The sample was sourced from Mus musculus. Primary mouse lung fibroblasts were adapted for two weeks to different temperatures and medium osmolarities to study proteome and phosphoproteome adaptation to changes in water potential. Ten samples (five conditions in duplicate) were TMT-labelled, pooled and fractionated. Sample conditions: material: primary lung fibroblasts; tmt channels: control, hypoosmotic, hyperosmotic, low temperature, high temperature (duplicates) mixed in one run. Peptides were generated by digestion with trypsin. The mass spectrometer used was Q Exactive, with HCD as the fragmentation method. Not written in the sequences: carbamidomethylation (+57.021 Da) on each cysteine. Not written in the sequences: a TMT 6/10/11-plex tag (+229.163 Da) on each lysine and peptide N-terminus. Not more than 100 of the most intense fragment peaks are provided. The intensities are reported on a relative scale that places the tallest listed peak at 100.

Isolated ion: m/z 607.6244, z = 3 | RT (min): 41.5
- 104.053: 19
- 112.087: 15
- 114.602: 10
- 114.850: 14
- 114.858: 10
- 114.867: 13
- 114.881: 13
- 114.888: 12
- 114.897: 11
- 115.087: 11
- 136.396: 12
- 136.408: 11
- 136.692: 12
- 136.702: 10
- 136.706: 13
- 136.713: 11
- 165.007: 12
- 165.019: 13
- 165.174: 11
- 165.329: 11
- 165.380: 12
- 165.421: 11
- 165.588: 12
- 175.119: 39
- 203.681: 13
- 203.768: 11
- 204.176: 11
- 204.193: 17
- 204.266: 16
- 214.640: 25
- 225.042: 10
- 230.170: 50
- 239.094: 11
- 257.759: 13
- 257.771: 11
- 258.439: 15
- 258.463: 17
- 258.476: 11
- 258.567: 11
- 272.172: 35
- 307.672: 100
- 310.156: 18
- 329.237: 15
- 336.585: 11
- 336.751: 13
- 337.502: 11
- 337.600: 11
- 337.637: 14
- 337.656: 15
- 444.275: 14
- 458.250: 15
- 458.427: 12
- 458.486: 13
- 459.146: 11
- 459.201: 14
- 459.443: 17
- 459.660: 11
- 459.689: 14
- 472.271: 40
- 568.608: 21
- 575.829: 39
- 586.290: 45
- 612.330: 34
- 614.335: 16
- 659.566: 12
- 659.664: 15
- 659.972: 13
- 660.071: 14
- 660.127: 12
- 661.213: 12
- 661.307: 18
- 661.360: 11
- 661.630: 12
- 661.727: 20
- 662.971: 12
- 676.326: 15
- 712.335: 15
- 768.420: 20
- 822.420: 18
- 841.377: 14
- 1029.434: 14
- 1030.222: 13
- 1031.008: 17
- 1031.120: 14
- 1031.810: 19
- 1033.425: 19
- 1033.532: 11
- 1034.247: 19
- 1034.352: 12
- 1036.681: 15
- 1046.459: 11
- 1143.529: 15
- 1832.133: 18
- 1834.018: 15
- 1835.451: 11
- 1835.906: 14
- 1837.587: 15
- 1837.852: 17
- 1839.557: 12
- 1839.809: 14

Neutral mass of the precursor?
Computed: 1819.851 Da. Method: (m/z − 1.00728) × 3.

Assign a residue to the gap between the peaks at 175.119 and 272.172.
With a residue mass of 97.053, proline (P) matches the gap of 97.053.

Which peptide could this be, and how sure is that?
AGNM[Oxidation]GVGMEDGERPR (prob. 99%)

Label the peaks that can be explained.
y1 +R at 175.119; y2 +P at 272.172; y3²⁺ +R at 214.640; y5 +GE at 614.335; y5²⁺ at 307.672; y9 at 1046.459; b3 +AGN at 472.271; b5 +M[Oxidation]G at 676.326; y6-NH3 at 712.335; y7-NH3 at 841.377; y9-NH3 at 1029.434; b5-CH4SO at 612.330; b7-CH4SO at 768.420; b10-CH4SO at 1143.529; a3 at 444.275; parent-CH4SO³⁺ at 586.290; immonium M at 104.053; immonium R-NH3 at 112.087; cleaved tag at 230.170

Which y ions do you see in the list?
y1, y2, y3, y5 and y9.

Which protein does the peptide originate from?
Protein PRRC2A (Prrc2a, Q7TSC1), residues 1222 to 1236.